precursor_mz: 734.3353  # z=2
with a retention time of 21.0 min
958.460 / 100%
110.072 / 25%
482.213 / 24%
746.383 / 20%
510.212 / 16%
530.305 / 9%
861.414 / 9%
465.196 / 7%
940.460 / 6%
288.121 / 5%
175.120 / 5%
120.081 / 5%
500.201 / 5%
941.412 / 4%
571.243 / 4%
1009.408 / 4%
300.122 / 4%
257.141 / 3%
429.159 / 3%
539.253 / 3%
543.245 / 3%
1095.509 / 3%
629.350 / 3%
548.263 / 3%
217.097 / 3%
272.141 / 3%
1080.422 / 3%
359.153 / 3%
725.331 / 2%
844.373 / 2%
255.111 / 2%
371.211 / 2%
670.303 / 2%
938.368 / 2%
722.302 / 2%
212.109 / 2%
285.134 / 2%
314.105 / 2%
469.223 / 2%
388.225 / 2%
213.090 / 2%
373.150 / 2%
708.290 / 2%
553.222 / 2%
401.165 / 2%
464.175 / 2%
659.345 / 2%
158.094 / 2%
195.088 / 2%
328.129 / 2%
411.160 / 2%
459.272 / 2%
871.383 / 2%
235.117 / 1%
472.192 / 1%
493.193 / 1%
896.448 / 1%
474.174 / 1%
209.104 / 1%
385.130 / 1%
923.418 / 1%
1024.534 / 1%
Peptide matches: {"(pyro)-QNFHPDSEAAVNR": "confident"}
PTMs: cyclisation to pyroglutamate on the N-terminus | Mass error: +1.5 ppm | Intensity explained: 82% | Backbone bonds with an ion: 9 of 12 | From protein: Ferritin (FTMT, G1TNP8) | Position in protein: 19-31 | Order taken from the database: Q1-F3, V11-N12
Peak assignments:
175.120	y1
388.225	y3
459.272	y4
530.305	y5
659.345	y6
746.383	y7
861.414	y8
958.460	y9
1095.509	y10
548.263	y10++
373.150	b3
510.212	b4
722.302	b6
938.368	b8
1009.408	b9
1080.422	b10
158.094	y1-NH3
272.141	y2-NH3
844.373	y8-NH3
940.460	y9-H2O
539.253	y10-H2O++
670.303	y12-NH3++
493.193	b4-NH3
482.213	a4
725.331	prec-H2O++
213.090	int. PD
257.141	int. FH-CO
285.134	int. FH
288.121	int. SEA
300.122	int. PDS
500.201	int. PDSEA
110.072	immonium H
120.081	immonium F

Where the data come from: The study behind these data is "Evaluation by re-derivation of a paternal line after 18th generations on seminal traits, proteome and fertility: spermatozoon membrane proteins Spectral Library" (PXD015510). The specimen is from Oryctolagus cuniculus cuniculus. The sample: strain: paternal line R; material: spermatozoa. Proteins were cut into peptides with trypsin. MS used: TripleTOF 5600.